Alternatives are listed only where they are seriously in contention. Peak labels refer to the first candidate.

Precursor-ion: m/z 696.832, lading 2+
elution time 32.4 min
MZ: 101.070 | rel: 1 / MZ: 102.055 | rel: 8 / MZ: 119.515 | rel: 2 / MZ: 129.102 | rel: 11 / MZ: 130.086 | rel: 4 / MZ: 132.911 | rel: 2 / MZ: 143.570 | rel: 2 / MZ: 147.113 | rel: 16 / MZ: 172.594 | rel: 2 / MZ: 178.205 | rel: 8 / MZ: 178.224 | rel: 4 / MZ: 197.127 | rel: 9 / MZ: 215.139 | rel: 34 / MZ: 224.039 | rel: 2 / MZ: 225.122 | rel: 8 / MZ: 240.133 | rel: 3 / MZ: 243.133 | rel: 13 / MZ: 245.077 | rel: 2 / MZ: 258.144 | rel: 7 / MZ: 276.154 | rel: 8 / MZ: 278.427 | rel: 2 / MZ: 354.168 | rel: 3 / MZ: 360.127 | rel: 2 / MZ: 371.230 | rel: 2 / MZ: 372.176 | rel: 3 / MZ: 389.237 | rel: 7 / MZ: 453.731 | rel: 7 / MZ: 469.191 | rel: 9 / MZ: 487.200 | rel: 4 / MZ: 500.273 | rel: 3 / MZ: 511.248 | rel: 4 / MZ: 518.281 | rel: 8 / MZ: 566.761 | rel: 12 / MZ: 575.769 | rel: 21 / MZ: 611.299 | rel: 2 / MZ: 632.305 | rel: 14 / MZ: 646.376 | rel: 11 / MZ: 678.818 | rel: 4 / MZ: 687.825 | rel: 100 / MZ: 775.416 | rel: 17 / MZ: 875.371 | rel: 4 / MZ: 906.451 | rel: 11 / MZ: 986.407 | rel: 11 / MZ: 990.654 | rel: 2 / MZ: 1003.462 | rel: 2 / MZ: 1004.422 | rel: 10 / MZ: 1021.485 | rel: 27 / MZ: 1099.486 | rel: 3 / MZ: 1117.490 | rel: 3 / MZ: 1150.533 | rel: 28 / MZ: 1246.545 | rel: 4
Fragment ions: y1 +K 147.11 | y2 +E 276.15 | y3 +L 389.24 | y4 +E 518.28 | y5 +K 646.38 | y6 +E 775.42 | y7 +M 906.45 | y7++ 453.73 | y8 +D 1021.49 | y8++ 511.25 | y9 +E 1150.53 | y9++ 575.77 | y10++ +L 632.31 | b2 +EL 243.13 | b3 +E 372.18 | b4 +D 487.20 | b7 +MEK 875.37 | b8 +E 1004.42 | b9 +L 1117.49 | b10 +E 1246.55 | y1-H2O 129.10 | y1-NH3 130.09 | y2-H2O 258.14 | y3-H2O 371.23 | y4-H2O 500.27 | y8-H2O 1003.46 | y9-H2O++ 566.76 | b2-H2O 225.12 | b3-H2O 354.17 | b4-H2O 469.19 | b8-H2O 986.41 | b9-H2O 1099.49 | a1 102.06 | a2 215.14 | parent-H2O++ 687.83 | internal ED 245.08
Assignment: ELEDMEKELEK
Confidence: 0.99
Competing matches: none in contention
PTMs: none
Elemental formula: C58H97N13O24S
Monoisotopic mass: 1391.6490 Da
Explained intensity: 91%
Bond coverage: 10 of 10
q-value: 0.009
Neutral mass: 1391.649 Da
Order taken from the database: none

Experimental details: Sample details: run type: standard; material: synthetic tryptic peptide pool. Acquisition details: instrument Orbitrap Fusion ETD, fragmentation HCD. The peptides are synthetic standards.